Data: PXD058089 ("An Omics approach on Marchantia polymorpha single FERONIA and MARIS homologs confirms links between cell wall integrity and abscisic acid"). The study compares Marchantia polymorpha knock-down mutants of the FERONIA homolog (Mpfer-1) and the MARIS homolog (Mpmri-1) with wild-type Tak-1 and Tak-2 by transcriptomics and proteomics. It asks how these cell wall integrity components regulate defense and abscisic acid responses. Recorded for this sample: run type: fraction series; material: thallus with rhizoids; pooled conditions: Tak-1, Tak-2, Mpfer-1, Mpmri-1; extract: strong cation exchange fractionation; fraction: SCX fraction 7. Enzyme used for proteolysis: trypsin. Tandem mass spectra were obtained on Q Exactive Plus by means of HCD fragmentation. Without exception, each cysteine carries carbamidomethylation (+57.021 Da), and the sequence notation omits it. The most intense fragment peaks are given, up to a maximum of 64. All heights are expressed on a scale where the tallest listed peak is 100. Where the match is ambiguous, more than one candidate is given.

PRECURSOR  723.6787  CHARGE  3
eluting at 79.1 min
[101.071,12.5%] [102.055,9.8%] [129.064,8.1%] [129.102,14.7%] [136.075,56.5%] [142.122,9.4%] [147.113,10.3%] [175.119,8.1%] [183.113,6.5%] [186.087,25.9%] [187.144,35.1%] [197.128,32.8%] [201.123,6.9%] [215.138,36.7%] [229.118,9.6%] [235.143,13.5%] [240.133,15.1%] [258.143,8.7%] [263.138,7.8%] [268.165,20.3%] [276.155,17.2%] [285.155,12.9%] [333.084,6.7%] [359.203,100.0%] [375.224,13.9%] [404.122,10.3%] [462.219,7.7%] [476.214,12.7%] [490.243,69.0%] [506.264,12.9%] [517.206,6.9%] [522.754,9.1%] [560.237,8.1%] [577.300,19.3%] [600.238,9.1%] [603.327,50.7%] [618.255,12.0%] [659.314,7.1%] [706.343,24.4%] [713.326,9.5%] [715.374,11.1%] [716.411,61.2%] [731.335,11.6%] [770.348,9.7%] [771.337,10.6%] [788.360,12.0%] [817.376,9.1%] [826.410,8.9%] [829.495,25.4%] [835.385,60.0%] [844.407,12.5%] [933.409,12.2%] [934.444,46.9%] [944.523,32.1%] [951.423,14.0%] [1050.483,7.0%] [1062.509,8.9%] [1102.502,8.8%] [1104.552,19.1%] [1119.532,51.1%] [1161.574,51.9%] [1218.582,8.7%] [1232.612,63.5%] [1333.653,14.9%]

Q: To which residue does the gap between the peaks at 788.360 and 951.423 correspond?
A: For a gap of 163.063, the match is tyrosine (Y), with residue mass 163.063.

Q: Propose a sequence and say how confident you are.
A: QKECLEYVGQVEEAMVEK
Assignment confidence: confident, 99%

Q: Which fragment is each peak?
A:
101.071,a1
102.055,imm. E
129.102,y1-H2O
136.075,imm. Y
147.113,y1
240.133,b2-NH3
258.143,y2-H2O
276.155,y2
285.155,int. VGQ
375.224,y3
476.214,b7^2
506.264,y4
522.754,y9-H2O^2
577.300,y5
659.314,b5
706.343,y6
770.348,b6-H2O
771.337,b6-NH3
788.360,b6
817.376,y7-H2O
835.385,y7
933.409,b7-H2O
951.423,b7
1050.483,b8
1062.509,y9
1102.502,y10-NH3
1119.532,y10

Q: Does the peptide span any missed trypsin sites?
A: 1 altogether: after K2.